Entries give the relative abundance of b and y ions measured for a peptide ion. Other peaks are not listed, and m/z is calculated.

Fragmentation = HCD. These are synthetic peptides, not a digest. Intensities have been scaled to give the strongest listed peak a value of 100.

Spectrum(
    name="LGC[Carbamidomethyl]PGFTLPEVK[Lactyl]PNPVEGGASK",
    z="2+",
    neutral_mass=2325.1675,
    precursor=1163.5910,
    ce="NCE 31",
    ions=[(147.113,19,"y1"),(171.113,5,"b2"),(234.145,7,"y2"),(305.182,3,"y3"),(362.203,5,"y4"),(419.225,21,"y5"),(428.196,10,"b4"),(548.267,9,"y6"),(578.304,3,"y11^2"),(647.336,8,"y7"),(733.334,11,"b7"),(744.389,23,"y8"),(797.428,2,"y15^2"),(858.432,3,"y9"),(921.486,3,"y17^2"),(943.471,2,"b9"),(949.997,7,"y18^2"),(955.484,74,"y10"),(982.993,4,"b18^2"),(998.523,31,"y19^2"),(1047.022,1,"b20^2"),(1072.513,1,"b10"),(1078.538,2,"y20^2"),(1155.600,77,"y11"),(1254.669,12,"y12"),(1383.711,3,"y13"),(1480.764,100,"y14"),(1593.848,8,"y15"),(1694.896,8,"y16"),(1898.986,3,"y18")]
)

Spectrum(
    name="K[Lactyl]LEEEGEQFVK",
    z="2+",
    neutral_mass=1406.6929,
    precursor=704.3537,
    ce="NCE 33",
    ions=[(147.113,16,"y1"),(246.181,8,"y2"),(314.207,32,"b2"),(393.250,13,"y3"),(443.250,23,"b3"),(521.308,12,"y4"),(572.293,4,"b4"),(581.767,1,"b9^2"),(650.351,3,"y5"),(701.335,3,"b5"),(707.372,27,"y6"),(758.357,1,"b6"),(836.415,24,"y7"),(887.399,2,"b7"),(965.457,34,"y8"),(1015.458,3,"b8"),(1094.500,100,"y9"),(1162.526,2,"b9"),(1207.584,32,"y10")]
)

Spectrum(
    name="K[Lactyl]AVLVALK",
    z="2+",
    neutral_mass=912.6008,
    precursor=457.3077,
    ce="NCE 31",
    ions=[(147.113,100,"y1"),(260.197,33,"y2"),(272.160,51,"b2"),(292.194,1,"b5^2"),(321.731,1,"y6^2"),(331.234,34,"y3"),(371.229,32,"b3"),(430.302,24,"y4"),(484.313,8,"b4"),(543.386,32,"y5"),(583.381,6,"b5"),(642.455,69,"y6"),(654.419,7,"b6"),(713.492,59,"y7"),(767.503,1,"b7")]
)

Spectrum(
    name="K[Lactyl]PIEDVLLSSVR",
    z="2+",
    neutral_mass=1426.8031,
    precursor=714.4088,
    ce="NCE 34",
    ions=[(175.119,100,"y1"),(274.187,29,"y2"),(298.176,14,"b2"),(411.260,12,"b3"),(561.336,7,"y5"),(614.351,16,"y11^2"),(674.420,10,"y6"),(773.488,8,"y7"),(888.515,11,"y8"),(1017.557,20,"y9"),(1130.642,14,"y10"),(1227.694,13,"y11")]
)

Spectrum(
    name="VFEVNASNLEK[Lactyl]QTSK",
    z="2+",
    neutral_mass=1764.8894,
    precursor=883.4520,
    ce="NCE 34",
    ions=[(147.113,19,"y1"),(234.145,15,"y2"),(247.144,100,"b2"),(335.193,20,"y3"),(376.187,75,"b3"),(463.251,25,"y4"),(475.255,6,"b4"),(663.367,45,"y5"),(792.410,37,"y6"),(861.410,11,"b8"),(905.494,22,"y7"),(1019.537,27,"y8"),(1106.569,57,"y9"),(1177.606,39,"y10"),(1291.649,64,"y11"),(1390.717,26,"y12"),(1519.760,10,"y13")]
)

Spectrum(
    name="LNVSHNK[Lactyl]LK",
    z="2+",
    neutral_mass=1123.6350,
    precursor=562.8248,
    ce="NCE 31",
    ions=[(147.113,43,"y1"),(228.134,100,"b2"),(260.197,6,"y2"),(327.203,20,"b3"),(356.211,10,"y5^2"),(399.727,11,"y6^2"),(414.235,1,"b4"),(449.261,12,"y7^2"),(460.313,3,"y3"),(489.772,4,"b8^2"),(506.283,29,"y8^2"),(551.294,3,"b5"),(574.356,25,"y4"),(665.337,1,"b6"),(711.415,21,"y5"),(798.447,53,"y6"),(865.453,12,"b7"),(897.515,26,"y7"),(978.537,8,"b8"),(1011.558,4,"y8")]
)

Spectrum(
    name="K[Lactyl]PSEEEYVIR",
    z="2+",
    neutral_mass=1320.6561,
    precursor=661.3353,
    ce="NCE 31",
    ions=[(175.119,86,"y1"),(288.203,17,"y2"),(298.176,41,"b2"),(322.150,3,"b5^2"),(385.208,60,"b3"),(387.271,9,"y3"),(469.235,5,"y7^2"),(514.251,12,"b4"),(517.737,3,"b8^2"),(550.335,16,"y4"),(561.277,61,"y9^2"),(679.377,10,"y5"),(772.336,4,"b6"),(808.420,28,"y6"),(937.463,28,"y7"),(1024.495,78,"y8"),(1034.468,13,"b8"),(1121.547,100,"y9")]
)